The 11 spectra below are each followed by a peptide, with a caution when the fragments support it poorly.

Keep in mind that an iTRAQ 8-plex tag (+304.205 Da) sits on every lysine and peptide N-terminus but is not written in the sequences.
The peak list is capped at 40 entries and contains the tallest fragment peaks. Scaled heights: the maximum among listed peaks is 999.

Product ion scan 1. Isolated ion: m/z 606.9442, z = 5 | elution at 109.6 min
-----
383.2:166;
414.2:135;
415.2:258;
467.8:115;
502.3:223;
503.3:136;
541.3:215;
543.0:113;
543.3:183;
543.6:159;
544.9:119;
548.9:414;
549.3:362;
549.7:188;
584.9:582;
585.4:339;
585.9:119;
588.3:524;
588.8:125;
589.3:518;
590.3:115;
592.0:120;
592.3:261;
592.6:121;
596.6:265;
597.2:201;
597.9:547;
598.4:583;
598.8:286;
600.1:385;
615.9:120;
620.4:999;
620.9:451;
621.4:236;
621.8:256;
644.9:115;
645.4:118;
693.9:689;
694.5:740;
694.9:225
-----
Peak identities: nothing assigned
Top hit: no peptide assigned

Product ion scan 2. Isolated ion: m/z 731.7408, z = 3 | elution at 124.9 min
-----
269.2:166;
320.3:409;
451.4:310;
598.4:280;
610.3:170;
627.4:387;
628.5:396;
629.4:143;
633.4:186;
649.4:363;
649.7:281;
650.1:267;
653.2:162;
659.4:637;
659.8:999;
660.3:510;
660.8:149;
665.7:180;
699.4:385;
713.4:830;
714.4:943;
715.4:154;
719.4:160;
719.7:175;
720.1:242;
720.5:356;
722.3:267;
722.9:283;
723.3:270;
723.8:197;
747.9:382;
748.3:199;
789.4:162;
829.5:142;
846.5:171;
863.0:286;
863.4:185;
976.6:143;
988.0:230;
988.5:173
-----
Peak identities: 451.4: y1 +K; 598.4: y2 +F; 699.4: y3 +T; 846.5: y4 +F; 633.4: b3 +TLN; 976.6: b6 +PVF; 610.3: b8(2+) +NE; 747.9: b10(2+) +QF; 713.4: b4-NH3; 665.7: b9-H2O(2+); 789.4: b11-H2O(2+); 863.0: b12-H2O(2+); 829.5: b5 or y4-NH3
Top hit: TLNPVFNEQFTFK (0.95)
Precursor mass error: -3.9 ppm | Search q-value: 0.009

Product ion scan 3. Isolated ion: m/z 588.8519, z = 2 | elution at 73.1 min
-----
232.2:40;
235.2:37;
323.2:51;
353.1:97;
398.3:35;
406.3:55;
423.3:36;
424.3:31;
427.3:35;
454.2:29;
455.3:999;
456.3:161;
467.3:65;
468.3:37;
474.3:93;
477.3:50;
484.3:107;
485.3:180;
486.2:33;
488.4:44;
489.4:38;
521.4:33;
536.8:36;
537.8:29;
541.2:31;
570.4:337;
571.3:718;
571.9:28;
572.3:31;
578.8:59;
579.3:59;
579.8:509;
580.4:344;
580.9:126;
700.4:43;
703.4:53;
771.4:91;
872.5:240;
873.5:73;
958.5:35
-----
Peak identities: 474.3: y5; 700.4: y7 +LL; 771.4: y8 +A; 406.3: b1 +T; 477.3: b2 +A; 703.4: b4 +LL; 579.8: parent-H2O(2+)
Top hit: TALLGGGQR (0.40) or another sequence or form (0.60)

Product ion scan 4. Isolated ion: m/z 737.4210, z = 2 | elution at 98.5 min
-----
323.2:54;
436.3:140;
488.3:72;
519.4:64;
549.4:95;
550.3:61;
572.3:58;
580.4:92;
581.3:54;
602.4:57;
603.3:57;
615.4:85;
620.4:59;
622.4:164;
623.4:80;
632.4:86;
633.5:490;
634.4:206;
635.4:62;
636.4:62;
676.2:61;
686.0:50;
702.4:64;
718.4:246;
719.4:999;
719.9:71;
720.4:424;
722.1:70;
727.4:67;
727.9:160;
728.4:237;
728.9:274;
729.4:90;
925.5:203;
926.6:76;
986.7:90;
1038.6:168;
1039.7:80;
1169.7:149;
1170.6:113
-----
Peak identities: 488.3: y4; 925.5: y9; 1038.6: y10 +I; 436.3: b1 +M; 549.4: b2 +I; 986.7: b7; 728.4: parent-H2O(2+); 926.6: y9 M+1; 1039.7: y10 M+1
Top hit: MIGGPILPSER (0.50) or another sequence or form (0.50)

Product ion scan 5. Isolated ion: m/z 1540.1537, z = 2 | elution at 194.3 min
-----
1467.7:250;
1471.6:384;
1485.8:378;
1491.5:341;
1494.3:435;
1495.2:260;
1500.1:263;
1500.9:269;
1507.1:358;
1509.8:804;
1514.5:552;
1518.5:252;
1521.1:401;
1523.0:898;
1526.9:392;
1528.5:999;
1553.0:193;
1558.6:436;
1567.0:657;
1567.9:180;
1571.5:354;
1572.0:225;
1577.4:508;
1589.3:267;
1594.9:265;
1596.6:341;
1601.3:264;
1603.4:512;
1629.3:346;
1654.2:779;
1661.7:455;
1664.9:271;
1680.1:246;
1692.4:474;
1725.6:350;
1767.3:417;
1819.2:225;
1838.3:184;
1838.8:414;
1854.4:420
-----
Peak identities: nothing assigned
Top hit: no confident match

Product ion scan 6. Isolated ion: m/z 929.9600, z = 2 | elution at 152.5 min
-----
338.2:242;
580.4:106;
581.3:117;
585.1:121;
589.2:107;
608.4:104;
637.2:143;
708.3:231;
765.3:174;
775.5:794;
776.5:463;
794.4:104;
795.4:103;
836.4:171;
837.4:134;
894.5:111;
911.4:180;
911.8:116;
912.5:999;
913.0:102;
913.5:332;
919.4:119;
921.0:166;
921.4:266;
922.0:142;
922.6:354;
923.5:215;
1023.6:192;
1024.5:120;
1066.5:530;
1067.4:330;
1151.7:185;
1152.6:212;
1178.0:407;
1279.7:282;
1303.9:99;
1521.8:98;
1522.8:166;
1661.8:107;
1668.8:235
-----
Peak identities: nothing assigned
Top hit: none found

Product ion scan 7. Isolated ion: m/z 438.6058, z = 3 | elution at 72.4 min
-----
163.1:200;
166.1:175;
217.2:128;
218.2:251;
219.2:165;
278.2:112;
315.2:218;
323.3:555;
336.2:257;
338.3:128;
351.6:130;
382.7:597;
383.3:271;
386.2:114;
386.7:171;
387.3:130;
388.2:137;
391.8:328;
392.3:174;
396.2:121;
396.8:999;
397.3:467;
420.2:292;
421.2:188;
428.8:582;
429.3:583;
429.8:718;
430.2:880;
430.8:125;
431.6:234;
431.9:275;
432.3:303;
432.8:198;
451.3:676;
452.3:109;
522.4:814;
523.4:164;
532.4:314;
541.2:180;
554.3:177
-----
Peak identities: 451.3: y1 +K; 522.4: y2 +A; 396.2: y5(2+) +AVV; 431.9: y6(2+) +A
Top hit: M[+15.9949]AAVVAK (0.75) or another sequence or form (0.25)

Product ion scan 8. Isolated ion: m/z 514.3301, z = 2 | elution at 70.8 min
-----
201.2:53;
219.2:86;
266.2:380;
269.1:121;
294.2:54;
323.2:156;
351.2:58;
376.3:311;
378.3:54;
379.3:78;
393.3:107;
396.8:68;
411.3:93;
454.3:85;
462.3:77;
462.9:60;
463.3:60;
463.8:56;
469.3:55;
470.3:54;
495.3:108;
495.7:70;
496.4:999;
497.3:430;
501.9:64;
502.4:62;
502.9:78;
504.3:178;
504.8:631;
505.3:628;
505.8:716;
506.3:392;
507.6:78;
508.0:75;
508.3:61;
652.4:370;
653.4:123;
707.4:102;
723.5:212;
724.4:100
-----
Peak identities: nothing assigned
Top hit: no reliable match

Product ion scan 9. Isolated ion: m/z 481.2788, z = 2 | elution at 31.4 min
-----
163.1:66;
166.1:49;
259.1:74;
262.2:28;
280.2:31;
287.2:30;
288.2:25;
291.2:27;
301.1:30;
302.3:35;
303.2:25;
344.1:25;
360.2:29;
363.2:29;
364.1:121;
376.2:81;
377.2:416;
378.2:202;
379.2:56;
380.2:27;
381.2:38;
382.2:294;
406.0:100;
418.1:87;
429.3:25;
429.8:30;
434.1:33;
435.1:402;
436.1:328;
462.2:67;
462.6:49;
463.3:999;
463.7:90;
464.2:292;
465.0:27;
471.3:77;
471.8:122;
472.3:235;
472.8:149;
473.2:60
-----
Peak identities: nothing assigned
Top hit: unknown

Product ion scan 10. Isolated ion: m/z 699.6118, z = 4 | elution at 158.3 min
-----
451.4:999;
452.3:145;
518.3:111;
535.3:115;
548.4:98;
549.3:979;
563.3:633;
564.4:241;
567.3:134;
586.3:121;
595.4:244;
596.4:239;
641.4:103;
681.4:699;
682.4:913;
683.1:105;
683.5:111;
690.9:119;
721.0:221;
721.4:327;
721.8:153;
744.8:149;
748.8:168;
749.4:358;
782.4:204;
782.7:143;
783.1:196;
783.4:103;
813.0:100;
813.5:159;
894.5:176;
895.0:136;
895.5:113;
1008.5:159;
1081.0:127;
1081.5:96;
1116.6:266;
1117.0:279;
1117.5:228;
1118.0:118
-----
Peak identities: 451.4: y1 +K; 564.4: y2 +L; 782.4: y4 +M[+15.9949]A; 641.4: y8(2+); 894.5: y12(2+); 749.4: b4; 1008.5: b6 +MQ; 1081.0: b15(2+); 1116.6: b16(2+) +A; 721.4: a4; 748.8: b10-H2O(2+) or y10(2+); 813.0: y11(2+) or b11-H2O(2+); 452.3: y1 M+1
Top hit: SDLEMQYETLQEELM[+15.9949]ALK (0.99)
Precursor mass error: -1.8 ppm | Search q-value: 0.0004

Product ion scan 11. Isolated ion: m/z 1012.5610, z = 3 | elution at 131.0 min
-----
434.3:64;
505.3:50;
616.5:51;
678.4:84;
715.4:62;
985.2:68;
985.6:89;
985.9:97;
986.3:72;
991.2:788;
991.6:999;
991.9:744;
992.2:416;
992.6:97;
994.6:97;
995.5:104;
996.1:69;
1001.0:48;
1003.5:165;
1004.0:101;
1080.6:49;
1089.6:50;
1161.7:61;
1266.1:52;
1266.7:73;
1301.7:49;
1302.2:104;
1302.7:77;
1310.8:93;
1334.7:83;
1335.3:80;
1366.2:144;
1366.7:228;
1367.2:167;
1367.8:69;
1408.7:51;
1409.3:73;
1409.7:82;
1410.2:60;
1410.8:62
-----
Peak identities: 616.5: y5; 1310.8: y8 +YKV; 1409.7: y9 +V; 1266.1: y20(2+); 1301.7: y21(2+) +A; 434.3: b1 +E; 505.3: b2 +A; 1080.6: b8; 678.4: b10(2+) +QF
Top hit: EAGGNM[+15.9949]SIQFLGTVYKVNILTR (0.90)
Precursor mass error: -4.1 ppm | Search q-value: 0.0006

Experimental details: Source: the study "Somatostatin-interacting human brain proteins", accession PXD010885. The specimen is from Homo sapiens. Affinity capture interactome study identifying human brain proteins that bind somatostatin. Biotinylated SST28, SST14 and a truncated control peptide (SST14Δ7–10) were used as baits on streptavidin beads with frontal lobe extracts from three non-dementia brains; eluates were iTRAQ 8-plex labelled and pooled for relative quantitation. Conditions of this sample: material: brain frontal lobe extract; clinical group: non-dementia postmortem; extract: streptavidin affinity capture eluate with biotinylated somatostatin peptide baits; mixed baits: SST28, SST14, SST14Δ7–10 control. Digestion: trypsin. Run on Orbitrap Fusion ETD, fragmented with CID. MS2 resolution: low (0.5 m/z tolerance).